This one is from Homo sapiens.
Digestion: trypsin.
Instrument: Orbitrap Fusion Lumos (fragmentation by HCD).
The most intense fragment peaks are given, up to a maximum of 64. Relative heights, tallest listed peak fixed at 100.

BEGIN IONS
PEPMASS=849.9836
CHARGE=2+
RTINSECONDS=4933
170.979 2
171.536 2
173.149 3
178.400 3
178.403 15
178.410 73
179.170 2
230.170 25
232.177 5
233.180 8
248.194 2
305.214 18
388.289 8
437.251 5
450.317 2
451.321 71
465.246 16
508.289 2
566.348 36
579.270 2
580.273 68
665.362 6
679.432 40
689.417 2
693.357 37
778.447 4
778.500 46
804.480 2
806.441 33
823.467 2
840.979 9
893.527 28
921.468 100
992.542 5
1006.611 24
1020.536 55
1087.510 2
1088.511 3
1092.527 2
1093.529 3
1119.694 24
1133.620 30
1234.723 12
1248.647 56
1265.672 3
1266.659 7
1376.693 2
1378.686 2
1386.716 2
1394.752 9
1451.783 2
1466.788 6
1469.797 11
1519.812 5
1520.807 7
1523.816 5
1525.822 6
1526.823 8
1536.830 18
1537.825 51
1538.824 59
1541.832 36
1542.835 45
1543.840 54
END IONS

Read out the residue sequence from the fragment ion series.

With m/z 849.9836 and charge 2+, the precursor has a neutral mass of 1697.953 Da.

y ladder from the C-terminus, baseline water + proton = 19.018:
y1 451.321: +432.303 = K(+304.21)
y2 566.348: +115.027 = D
y3 679.432: +113.084 = L/I
y4 778.500: +99.068 = V
y5 893.527: +115.027 = D
y6 1006.611: +113.084 = L/I
y7 1119.694: +113.083 = L/I
y8 1234.723: +115.029 = D
From the last y ion to the whole peptide (MH+): 464.24 = C(+57.02) with the terminal +304.21

b ladder, starting at 1.007 for a proton, read from the N-terminus:
b1 465.246: +464.239 = C(+57.02) with the terminal +304.21
b2 580.273: +115.027 = D
b3 693.357: +113.084 = L/I
b4 806.441: +113.084 = L/I
b5 921.468: +115.027 = D
b6 1020.536: +99.068 = V
b7 1133.620: +113.084 = L/I
b8 1248.647: +115.027 = D
The gap from the last b ion to the whole peptide (MH+, less water) is 432.30, which corresponds to K(+304.21)

The sequence assigned to this spectrum is (tmtpro)-C(cam)DILDVLDK(tmtpro), and its computed mass is 1697.952 Da. Note that the steps do not separate L from I.

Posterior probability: 99%
Ion assignments: cleaved tag 305.214, a1+ 437.251, y1+ 451.321, b1+ 465.246, y2+ 566.348, b2+ 580.273, a3+ 665.362, y3+ 679.432, b3+ 693.357, a4+ 778.447, y4+ 778.500, b4+ 806.441, p-H2O++ 840.979, y5+ 893.527, b5+ 921.468, a6+ 992.542, y6+ 1006.611, b6+ 1020.536, y7+ 1119.694, b7+ 1133.620, y8+ 1234.723, b8+ 1248.647